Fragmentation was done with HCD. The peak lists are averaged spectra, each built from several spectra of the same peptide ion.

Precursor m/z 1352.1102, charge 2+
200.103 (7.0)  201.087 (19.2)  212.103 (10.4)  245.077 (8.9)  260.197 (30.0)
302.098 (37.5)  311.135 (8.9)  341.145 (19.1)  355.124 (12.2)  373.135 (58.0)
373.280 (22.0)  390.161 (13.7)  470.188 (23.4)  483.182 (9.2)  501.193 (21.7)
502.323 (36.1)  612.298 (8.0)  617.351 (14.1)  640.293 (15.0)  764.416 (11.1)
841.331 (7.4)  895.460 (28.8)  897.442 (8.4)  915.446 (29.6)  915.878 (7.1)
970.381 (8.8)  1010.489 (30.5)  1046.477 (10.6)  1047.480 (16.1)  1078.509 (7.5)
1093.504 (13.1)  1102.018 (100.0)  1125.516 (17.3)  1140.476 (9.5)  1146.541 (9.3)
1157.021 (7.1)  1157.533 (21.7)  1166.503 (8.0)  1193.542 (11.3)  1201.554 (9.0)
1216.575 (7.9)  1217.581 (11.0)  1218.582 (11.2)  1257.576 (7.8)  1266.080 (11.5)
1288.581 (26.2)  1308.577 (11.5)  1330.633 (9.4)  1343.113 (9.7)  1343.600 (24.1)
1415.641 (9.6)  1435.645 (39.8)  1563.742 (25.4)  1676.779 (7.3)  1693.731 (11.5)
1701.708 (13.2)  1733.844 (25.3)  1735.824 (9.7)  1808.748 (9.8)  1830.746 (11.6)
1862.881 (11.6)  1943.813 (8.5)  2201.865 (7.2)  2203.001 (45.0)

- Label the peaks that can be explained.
  260.197 y2 +LK, 373.280 y3 +L, 502.323 y4 +E, 617.351 y5 +D, 764.416 y6 +F, 895.460 y7 +M, 1010.489 y8 +D, 1125.516 y9 +D, 1288.581 y10 +Y, 1435.645 y11 +F, 1563.742 y12 +K, 1733.844 y14 +GL, 1862.881 y15 +E, 2203.001 y18 +PNE, 1102.018 y18 2+, 1201.554 y20 2+ +AQ, 1266.080 y21 2+ +E, 302.098 b3 +GDE, 373.135 b4 +A, 501.193 b5 +Q, 841.331 b8 +PNE, 970.381 b9 +E, 1140.476 b11 +GL, 1415.641 b13 +KF, 1693.731 b15 +YD, 1808.748 b16 +D, 2201.865 b19 +MFD, 1093.504 y18-NH3 2+, 1157.533 y19-NH3 2+, 1257.576 y21-NH3 2+, 355.124 b4-H2O, 483.182 b5-H2O, 1343.113 precursor-H2O 2+, 1343.600 precursor-NH3 2+, 200.103 int(AQ), 201.087 int(EA), 212.103 int(PN), 245.077 int(DE), 311.135 int(FY), 341.145 int(PNE), 470.188 int(PNEE), 640.293 int(PNEEGL)

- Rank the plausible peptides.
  {"GDEAQPNEEGLKFYDDMFDELLK": "99%"}

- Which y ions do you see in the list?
  y2, y3, y4, y5, y6, y7, y8, y9, y10, y11, y12, y14, y15, y18, y20 and y21.